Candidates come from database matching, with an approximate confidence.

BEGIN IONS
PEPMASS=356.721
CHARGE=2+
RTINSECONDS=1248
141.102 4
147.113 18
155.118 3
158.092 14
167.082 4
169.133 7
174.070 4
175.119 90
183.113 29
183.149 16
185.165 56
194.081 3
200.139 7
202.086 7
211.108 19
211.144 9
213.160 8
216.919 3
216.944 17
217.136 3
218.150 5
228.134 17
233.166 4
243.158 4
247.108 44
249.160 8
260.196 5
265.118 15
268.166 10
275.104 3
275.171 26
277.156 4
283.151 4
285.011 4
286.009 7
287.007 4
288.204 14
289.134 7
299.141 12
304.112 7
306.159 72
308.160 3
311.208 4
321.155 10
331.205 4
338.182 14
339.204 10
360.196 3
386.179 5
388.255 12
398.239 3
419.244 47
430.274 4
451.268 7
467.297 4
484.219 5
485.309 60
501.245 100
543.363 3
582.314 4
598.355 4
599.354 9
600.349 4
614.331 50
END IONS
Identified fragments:
ion	m/z
y_1+	147.11
y_2+	218.15
y_3+	275.17
y_4+	388.26
y_5+	485.31
y_5++	243.16
y_6+	599.35
b_2+	228.13
b_2-NH3+	211.11
b_3-NH3+	308.16
a_2+	200.14
Proposed sequence: LNPLGAK
Assignment confidence: 99%
Calculated monoisotopic mass: 711.4279 Da
Matched intensity: 19%
Backbone bonds with an ion: 6 of 6
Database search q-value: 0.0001
Measured neutral mass: 711.427 Da
Order not shown by the fragments: none

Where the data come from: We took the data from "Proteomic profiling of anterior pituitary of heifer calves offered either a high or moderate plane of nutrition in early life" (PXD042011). The sample comes from Bos taurus. The sample: material: anterior pituitary; treatment: high plane of nutrition; time: 21 weeks of age. Digested with trypsin. The instrument was Q Exactive HF, and the fragmentation method was HCD.